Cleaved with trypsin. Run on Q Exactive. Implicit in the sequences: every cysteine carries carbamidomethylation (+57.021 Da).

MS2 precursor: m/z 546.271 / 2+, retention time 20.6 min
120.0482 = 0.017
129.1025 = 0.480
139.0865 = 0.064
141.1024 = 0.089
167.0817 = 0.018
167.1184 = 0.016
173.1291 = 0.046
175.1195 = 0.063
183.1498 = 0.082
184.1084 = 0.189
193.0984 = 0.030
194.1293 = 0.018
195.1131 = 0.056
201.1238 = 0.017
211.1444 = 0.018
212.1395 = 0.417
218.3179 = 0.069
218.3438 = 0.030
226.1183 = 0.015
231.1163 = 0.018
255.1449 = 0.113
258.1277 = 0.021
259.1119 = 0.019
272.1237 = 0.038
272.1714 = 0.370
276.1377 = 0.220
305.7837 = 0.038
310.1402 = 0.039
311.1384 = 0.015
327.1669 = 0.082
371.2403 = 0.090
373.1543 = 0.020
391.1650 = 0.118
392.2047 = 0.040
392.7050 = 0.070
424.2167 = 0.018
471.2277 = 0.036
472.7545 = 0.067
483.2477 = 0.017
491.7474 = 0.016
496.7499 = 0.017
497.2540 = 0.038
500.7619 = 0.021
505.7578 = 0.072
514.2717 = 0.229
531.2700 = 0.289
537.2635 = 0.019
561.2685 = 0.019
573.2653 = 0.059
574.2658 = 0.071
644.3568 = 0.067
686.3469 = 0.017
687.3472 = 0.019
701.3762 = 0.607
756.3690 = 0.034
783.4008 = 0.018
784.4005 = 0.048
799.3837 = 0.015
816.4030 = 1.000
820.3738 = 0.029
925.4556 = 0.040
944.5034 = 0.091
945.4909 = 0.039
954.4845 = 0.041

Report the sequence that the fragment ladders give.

With m/z 546.271 and charge 2+, the precursor has a neutral mass of 1090.527 Da.

The y series is read from the C-terminus and starts from water plus a proton (19.018):
y1 175.1195: +156.1017 = R
y2 272.1714: +97.0519 = P
y3 371.2403: +99.0689 = V
y4 531.2700: +160.0297 = C(+57.02)
y5 644.3568: +113.0868 = L/I
y6 701.3762: +57.0194 = G
y7 816.4030: +115.0268 = D
y8 944.5034: +128.1004 = K
The gap from the last y ion to the whole peptide (MH+) is 147.03, which corresponds to M(+15.99)

b ions in order from the N-terminus, measured from a proton (1.007):
b2 276.1377: +275.1304 = a gap (could be F + Q, or K + M(+15.99), in either order)
b3 391.1650: +115.0273 = D
b5 561.2685: +170.1035 = a gap (could be A + V, or G + L/I, in either order)
b7 820.3738: +259.1053 = a gap (could be C(+57.02) + V, or M + Q, in either order)
Between the last b ion and the whole peptide (MH+ - H2O): 253.15 = a gap (could be P + R, in either order)

Record: peptide M(ox)KDGLCVPR, matched; mass 1090.526 Da, calculated. Note that the steps do not separate L from I.

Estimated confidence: 0.99
Assignments: 175.1195 y1, 272.1714 y2, 371.2403 y3, 531.2700 y4, 644.3568 y5, 701.3762 y6, 816.4030 y7, 944.5034 y8, 472.7545 y8^2, 276.1377 b2, 391.1650 b3, 561.2685 b5, 820.3738 b7, 255.1449 y2-17, 799.3837 y7-17, 212.1395 b2-64, 258.1277 b2-18, 259.1119 b2-17, 327.1669 b3-64, 373.1543 b3-18, 756.3690 b7-64, 120.0482 a1, 514.2717 precursor-64^2, 537.2635 precursor-18^2